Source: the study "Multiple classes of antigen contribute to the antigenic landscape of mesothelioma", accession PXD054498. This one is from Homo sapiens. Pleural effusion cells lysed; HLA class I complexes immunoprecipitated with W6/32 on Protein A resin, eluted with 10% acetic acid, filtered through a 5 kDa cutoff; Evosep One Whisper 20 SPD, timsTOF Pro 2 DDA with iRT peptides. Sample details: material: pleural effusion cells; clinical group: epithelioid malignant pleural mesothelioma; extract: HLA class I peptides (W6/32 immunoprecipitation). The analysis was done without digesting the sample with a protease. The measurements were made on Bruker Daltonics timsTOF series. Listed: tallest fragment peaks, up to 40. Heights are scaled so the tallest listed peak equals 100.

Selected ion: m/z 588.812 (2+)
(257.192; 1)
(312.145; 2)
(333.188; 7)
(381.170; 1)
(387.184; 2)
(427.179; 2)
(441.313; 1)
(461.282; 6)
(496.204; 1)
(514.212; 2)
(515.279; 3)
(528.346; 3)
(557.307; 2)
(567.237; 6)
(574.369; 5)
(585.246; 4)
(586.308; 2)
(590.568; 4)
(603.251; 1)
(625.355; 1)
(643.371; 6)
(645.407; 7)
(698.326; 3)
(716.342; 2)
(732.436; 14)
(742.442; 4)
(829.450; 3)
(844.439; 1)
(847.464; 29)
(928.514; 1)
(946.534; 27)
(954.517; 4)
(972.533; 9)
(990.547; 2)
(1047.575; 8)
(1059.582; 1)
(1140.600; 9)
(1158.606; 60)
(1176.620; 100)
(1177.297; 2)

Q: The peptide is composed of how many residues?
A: A total of 10 residues.

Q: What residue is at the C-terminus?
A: Tryptophan [W].

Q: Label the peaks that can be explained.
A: y2+ at 333.188, y3+ at 461.282, y4+ at 574.369, y5+ at 645.407, y6+ at 732.436, y7+ at 847.464, y8+ at 946.534, y9+ at 1047.575, b6+ at 603.251, b7+ at 716.342, b8+ at 844.439, b9+ at 972.533, y7-H2O+ at 829.450, y8-H2O+ at 928.514, y9-H2O++ at 515.279, b4-H2O+ at 427.179, b5-H2O+ at 514.212, b6-H2O+ at 585.246, b7-H2O+ at 698.326, b9-H2O+ at 954.517, precursor+ at 1176.620, internal-KK at 257.192, internal-DSAL at 387.184, internal-ALKK at 441.313

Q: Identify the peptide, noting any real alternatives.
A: ETVDSALKKW
Certainty: 99%